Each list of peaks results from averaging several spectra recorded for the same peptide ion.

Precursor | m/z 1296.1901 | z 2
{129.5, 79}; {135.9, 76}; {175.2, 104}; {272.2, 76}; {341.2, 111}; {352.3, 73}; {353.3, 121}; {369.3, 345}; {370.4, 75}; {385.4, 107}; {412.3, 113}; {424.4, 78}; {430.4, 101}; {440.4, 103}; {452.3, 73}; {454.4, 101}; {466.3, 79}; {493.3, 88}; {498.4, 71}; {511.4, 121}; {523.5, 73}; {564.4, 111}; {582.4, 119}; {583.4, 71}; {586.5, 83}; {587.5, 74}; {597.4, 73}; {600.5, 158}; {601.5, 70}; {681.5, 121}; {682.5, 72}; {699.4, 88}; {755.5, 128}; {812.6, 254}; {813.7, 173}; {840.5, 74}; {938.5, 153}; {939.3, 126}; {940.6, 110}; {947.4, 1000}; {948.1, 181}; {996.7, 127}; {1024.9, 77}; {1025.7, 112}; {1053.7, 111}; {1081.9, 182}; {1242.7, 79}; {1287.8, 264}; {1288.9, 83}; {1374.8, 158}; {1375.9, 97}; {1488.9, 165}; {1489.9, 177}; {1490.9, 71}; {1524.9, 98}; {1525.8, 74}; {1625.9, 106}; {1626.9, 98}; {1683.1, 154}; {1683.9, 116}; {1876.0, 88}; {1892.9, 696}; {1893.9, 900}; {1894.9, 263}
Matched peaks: 175.2 -> y1 | 272.2 -> y2 | 369.3 -> y3 | 440.4 -> y4 | 755.5 -> y7 | 812.6 -> y8 | 940.6 -> y9 | 1053.7 -> y10 | 1488.9 -> y14 | 1625.9 -> y15 | 1683.1 -> y16 | 1892.9 -> y18 | 947.4 -> y18^2 | 996.7 -> y19^2 | 1081.9 -> y21^2 | 430.4 -> b5 | 600.5 -> b7 | 699.4 -> b8 | 352.3 -> y3-17 | 1876.0 -> y18-17 | 412.3 -> b5-18 | 582.4 -> b7-18 | 681.5 -> b8-18 | 1374.8 -> y13 or b15-17 | 370.4 -> y3+i | 601.5 -> b7+i | 1489.9 -> y14+i | 1626.9 -> y15+i | 1683.9 -> y16+i | 1893.9 -> y18+i
ID: ASASLLGVPLGHNSSFLQGPAFAPPR
P(correct): 0.99
Monoisotopic mass: 2590.3656 Da
Matched intensity: 63%
Backbone bonds with an ion: 14 of 25

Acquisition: The biological source of the sample is Zea mays. Fragmentation mode: HCD. Expect fragment mass errors of up to 0.5 m/z.